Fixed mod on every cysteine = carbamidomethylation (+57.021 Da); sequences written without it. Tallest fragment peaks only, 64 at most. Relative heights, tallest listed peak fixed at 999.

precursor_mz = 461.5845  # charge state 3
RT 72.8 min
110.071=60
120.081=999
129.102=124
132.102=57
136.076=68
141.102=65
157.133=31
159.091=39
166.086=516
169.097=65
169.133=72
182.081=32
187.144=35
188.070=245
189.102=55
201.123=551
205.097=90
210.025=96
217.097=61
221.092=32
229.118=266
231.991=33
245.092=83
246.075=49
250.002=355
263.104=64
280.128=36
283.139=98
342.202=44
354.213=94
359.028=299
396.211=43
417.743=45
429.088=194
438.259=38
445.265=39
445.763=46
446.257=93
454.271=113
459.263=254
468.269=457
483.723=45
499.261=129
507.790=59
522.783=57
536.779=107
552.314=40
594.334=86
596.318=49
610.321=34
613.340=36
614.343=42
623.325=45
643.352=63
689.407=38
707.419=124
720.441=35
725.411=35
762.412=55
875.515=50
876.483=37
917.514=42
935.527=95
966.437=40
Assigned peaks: 110.071 [imm H], 120.081 [imm F], 141.102 [internal PA-28], 166.086 [y_1], 169.097 [internal PA], 201.123 [a_2], 229.118 [b_2], 263.104 [y_2-17], 280.128 [y_2], 283.139 [internal PAN], 342.202 [b_3], 417.743 [b_8^2+], 459.263 [b_9-18^2+], 468.269 [b_9^2+], 507.790 [b_10-18^2+], 552.314 [b_11^2+], 720.441 [b_6], 917.514 [b_9-18], 935.527 [b_9]
Interpretation: DIIKLHGGTPANF (confidence 99%)
Error: -2.7 ppm
Intensity explained: 51%
Taxon: Homo sapiens
Measured neutral mass: 1381.732 Da

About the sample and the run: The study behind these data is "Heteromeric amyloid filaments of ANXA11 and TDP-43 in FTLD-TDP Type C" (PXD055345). Species: Homo sapiens. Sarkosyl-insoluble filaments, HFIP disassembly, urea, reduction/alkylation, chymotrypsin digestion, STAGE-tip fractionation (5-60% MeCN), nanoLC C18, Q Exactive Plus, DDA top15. Recorded for this sample: material: prefrontal cortex, sarkosyl-insoluble filament extract; clinical group: FTLD-TDP type C; extract: sarkosyl-insoluble, chymotrypsin digest; fraction: 1. Peptides were produced with chymotrypsin as the protease. MS/MS on Q Exactive Plus, fragmentation by HCD.